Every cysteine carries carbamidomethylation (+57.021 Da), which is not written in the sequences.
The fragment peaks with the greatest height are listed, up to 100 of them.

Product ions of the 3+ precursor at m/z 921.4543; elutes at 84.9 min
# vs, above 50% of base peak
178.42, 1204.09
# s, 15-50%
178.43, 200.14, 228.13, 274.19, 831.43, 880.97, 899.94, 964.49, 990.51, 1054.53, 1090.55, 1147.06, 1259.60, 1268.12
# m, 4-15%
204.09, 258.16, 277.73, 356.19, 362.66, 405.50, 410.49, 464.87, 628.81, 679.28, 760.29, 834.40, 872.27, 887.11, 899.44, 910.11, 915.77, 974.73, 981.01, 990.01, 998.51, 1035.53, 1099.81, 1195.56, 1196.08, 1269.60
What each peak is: [(200.14, "a(2)"), (228.13, "b(2)"), (274.19, "y(2)"), (356.19, "b(3)"), (831.43, "y(14)++"), (880.97, "y(15)++"), (915.77, "prec-NH3+++"), (981.01, "y(16)-H2O++"), (990.01, "y(16)++"), (1054.53, "y(17)++"), (1147.06, "y(19)++"), (1195.56, "y(20)-NH3++"), (1204.09, "y(20)++"), (1259.60, "y(21)-NH3++"), (1268.12, "y(21)++")]
Rank 1: NLQNNAEW[+31.9898]VYQGAIRQIDDIDVR
Assignment confidence: low, 40%
Other candidates: something else (low, 60%)

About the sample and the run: Biological source: Homo sapiens. Conditions of this sample: material: synovial fluid, immunoprecipitated; clinical group: rheumatoid arthritis. enzyme=trypsin. Mass spectrometer: Orbitrap Fusion Lumos. Fragmentation method: HCD.